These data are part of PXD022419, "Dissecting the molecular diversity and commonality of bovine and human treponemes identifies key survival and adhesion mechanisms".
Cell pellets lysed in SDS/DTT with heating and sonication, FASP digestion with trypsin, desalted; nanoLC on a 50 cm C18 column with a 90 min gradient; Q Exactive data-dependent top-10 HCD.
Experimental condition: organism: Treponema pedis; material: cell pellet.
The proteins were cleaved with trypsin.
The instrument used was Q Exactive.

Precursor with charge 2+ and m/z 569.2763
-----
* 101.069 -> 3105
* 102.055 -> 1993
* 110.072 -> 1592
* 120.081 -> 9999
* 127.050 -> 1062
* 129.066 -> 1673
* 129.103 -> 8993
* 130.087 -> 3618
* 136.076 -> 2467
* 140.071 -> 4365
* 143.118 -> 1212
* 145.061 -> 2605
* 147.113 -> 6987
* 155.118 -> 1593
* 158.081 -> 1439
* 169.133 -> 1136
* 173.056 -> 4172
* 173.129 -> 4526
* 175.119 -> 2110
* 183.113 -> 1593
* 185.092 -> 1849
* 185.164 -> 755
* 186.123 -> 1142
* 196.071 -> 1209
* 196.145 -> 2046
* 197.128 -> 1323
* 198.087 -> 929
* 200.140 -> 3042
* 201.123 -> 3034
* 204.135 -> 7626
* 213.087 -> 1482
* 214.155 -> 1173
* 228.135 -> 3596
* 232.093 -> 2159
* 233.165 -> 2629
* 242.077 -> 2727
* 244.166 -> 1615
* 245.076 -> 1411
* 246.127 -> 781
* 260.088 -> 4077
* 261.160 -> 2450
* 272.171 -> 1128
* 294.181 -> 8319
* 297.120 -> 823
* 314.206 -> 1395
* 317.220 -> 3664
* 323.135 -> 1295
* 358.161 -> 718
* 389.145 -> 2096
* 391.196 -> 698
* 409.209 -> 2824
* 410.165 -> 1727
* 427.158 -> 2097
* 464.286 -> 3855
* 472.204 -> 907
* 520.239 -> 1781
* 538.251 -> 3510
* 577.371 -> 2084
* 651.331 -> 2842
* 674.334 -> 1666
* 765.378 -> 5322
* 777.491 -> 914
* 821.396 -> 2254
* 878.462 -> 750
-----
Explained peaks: 102.055 = imm(E) | 120.081 = imm(F) | 129.103 = y1-H2O | 130.087 = y1-NH3 | 145.061 = a2 | 147.113 = y1 | 173.056 = b2 | 232.093 = a3 | 242.077 = b3-H2O | 260.088 = b3 | 294.181 = y2 | 358.161 = int IED | 391.196 = y3-H2O | 409.209 = y3 | 472.204 = int NIED | 520.239 = y4-H2O | 538.251 = y4 | 651.331 = y5 | 765.378 = y6 | 878.462 = y7
Ranked matches: {"DGSLNIEDFK": "99%"}
PTMs: none
Molecular formula: C49H76N12O19
Calculated mass: 1136.5350 Da
Precursor mass error: +2.7 ppm
Cleavages seen: 8 of 9
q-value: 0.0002
Observed mass: 1136.538 Da
Residues the ladder does not order: D1-G2